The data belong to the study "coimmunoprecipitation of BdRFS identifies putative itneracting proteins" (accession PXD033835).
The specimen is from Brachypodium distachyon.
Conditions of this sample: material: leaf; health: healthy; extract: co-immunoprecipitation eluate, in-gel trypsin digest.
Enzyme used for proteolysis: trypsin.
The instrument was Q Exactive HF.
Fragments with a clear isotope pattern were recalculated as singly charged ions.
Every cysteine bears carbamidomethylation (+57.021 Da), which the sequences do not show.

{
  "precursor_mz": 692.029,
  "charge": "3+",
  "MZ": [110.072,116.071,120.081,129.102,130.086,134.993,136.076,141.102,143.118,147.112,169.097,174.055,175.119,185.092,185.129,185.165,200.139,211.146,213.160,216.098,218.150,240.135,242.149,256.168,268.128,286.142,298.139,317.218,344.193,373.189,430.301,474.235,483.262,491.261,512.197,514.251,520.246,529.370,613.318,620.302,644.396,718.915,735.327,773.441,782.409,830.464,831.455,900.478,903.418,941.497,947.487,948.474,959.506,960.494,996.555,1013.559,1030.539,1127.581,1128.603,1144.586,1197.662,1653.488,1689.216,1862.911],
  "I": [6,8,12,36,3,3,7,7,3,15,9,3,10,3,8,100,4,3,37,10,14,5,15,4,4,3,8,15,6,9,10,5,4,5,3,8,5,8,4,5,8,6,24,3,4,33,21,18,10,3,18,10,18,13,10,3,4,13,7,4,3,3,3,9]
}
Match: LVSQKFEDPAEGEDVLVAK - almost certain
Mods: none
Matched intensity: 60%
Bond coverage: 12 of 18
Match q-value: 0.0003
Measured neutral mass: 2073.065 Da
Order not fixed by the main ion series: L1-V2, S3-D8
Fragment assignments: 147.112 [y1] | 218.150 [y2] | 317.218 [y3] | 430.301 [y4] | 529.370 [y5] | 644.396 [y6] | 773.441 [y7] | 830.464 [y8] | 959.506 [y9] | 1030.539 [y10] | 1127.581 [y11] | 213.160 [b2] | 947.487 [b8] | 129.102 [y1-H2O] | 130.086 [y1-NH3] | 200.139 [y2-H2O] | 941.497 [y9-H2O] | 514.251 [b9-NH3(2+)] | 185.165 [a2] | 141.102 [internal-PA-CO] | 169.097 [internal-PA] | 216.098 [internal-SQ] | 298.139 [internal-PAE] | 344.193 [internal-SQK] | 491.261 [internal-SQKF] | 120.081 [immonium F]